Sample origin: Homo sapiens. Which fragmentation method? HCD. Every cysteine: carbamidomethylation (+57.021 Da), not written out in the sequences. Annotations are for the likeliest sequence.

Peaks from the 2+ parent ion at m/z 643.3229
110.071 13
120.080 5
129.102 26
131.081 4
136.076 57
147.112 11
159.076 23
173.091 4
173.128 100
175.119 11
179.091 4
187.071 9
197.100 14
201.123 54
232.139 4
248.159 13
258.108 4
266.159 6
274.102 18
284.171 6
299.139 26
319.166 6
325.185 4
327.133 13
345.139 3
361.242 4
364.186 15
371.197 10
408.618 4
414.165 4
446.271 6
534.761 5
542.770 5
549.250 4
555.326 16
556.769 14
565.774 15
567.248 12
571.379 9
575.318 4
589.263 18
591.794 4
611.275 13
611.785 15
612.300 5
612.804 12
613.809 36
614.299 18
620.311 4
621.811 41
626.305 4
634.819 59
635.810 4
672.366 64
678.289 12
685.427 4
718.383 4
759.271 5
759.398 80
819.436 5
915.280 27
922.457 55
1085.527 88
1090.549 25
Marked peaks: 136.076 [imm Y], 173.128 [a2], 175.119 [y1], 201.123 [b2], 232.139 [y2], 299.139 [int. YY-CO], 327.133 [int. YY], 364.186 [b3], 371.197 [y7-H2O++], 414.165 [int. YYS], 446.271 [y4], 575.318 [y5], 672.366 [y6], 759.398 [y7], 922.457 [y8], 1085.527 [y9]
Best hit: TVYYSPETIGR (99%)
Formula: C58H88N14O19 | Monoisotopic mass: 1284.6350 Da | Error: -2.9 ppm | Cleavages seen: 8 of 10 | From protein: B-cell receptor CD22 (CD22, P20273) | Protein's organism: Homo sapiens | Measured neutral mass: 1284.631 Da | Stretches of unproven order: T1-V2, T8-I9